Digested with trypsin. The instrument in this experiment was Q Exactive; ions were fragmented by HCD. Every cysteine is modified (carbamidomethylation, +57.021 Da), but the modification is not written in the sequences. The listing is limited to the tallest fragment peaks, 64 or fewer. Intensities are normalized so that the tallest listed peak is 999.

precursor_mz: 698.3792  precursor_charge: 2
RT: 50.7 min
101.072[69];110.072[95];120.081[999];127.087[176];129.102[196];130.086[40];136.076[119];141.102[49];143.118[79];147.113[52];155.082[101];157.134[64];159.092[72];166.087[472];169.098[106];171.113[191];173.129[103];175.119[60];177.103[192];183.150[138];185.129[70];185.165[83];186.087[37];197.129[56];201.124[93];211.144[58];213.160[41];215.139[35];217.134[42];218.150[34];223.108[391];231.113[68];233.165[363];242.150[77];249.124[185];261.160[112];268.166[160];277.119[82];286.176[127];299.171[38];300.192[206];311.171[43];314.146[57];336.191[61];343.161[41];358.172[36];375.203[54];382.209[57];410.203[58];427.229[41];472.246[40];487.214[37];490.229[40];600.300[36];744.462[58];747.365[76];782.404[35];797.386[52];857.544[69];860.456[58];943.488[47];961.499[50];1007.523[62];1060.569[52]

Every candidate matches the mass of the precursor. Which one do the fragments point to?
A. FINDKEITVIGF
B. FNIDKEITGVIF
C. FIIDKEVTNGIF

A, peptide FINDKEITVIGF. Matched ions (b and y): 10 for A, 6 for B and 4 for C.

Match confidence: 99%
Annotated peaks: imm. F at 120.081; int(IG-CO) at 143.118; y1 at 166.087; int(IG) at 171.113; int(TV-CO) at 173.129; int(VI-CO) at 185.165; int(IT-H2O) at 197.129; int(TV) at 201.124; int(VI) at 213.160; int(IT) at 215.139; y2 at 223.108; a2 at 233.165; b2 at 261.160; y3 at 336.191; int(IND) at 343.161; int(NDK) at 358.172; b3 at 375.203; b8-H2O^2+ at 472.246; int(NDKE) at 487.214; b4 at 490.229; b6 at 747.365; b7 at 860.456; b8-H2O at 943.488; b8 at 961.499; b9 at 1060.569